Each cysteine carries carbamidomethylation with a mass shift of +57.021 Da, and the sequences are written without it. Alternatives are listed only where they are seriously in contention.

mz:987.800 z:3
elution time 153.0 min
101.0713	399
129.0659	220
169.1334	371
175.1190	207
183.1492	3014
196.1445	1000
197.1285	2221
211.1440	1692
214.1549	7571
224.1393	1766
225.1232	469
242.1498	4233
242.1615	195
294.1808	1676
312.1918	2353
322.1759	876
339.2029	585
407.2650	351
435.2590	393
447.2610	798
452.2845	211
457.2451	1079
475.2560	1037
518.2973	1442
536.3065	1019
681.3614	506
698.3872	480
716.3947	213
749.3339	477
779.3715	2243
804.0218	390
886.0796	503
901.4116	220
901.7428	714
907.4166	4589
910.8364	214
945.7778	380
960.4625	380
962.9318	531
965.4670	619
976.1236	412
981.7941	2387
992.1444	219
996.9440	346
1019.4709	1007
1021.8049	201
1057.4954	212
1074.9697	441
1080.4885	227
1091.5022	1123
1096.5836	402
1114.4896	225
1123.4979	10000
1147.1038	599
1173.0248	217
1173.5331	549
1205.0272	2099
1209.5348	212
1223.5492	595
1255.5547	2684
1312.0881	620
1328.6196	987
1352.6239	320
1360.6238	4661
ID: QLPITYPSAEEDLASHEDSVPSAM(ox)TTR
Confidence in the match: 90%
Runners-up: none found
Modifications: oxidation on M24; Calculated monoisotopic mass: 2960.3709 Da; Intensity explained: 83%; Bonds covered: 11 of 26; From protein: Polyhomeotic-like protein 3 (PHC3, Q8NDX5); Taxon: Homo sapiens; Order taken from the database: Q1-L2, S8-H16, S19-V20, P21-T26
Peak annotations:
- y21++, 1123.4979
- a2, 214.1549
- y25++, 1360.6238
- y25+++, 907.4166
- b2, 242.1498
- internal LP-CO, 183.1492
- y23++, 1255.5547
- prec-H2O+++, 981.7941
- internal PIT, 312.1918
- y7, 779.3715
- internal VP, 197.1285
- y22++, 1205.0272
- b2-H2O, 224.1393
- internal LP, 211.1440
- internal PIT-H2O, 294.1808
- y21-CH4SO++, 1091.5022
- internal PITY, 475.2560
- b5-NH3, 536.3065
- y25-CH4SO++, 1328.6196
- b3-NH3, 322.1759
- y24++, 1312.0881
- y9, 965.4670
- y23-CH4SO++, 1223.5492
- b3, 339.2029
- y22-CH4SO++ 13C, 1173.5331
- b6-H2O, 698.3872
- b2-NH3, 225.1232
- y20++, 1074.9697
- a1, 101.0713
- b4-NH3, 435.2590
- internal VP-CO, 169.1334
- y10, 1080.4885
- y21-H2O++, 1114.4896
- y22-CH4SO++, 1173.0248
- b6, 716.3947
- y11, 1209.5348
- b4, 452.2845
- y1, 175.1190

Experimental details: Source organism: Homo sapiens. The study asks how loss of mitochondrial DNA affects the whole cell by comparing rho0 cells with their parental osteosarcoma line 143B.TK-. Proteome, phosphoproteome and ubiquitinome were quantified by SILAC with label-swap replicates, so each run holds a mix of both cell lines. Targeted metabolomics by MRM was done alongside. Conditions of this sample: material: cells; strain: 143B.TK- and its rho0 derivative (mixed); method: SILAC labelling, Q Exactive; silac mix: rho0 cells versus parental 143B.TK- cells. Protease for the digest: trypsin. Peptides were fragmented with HCD.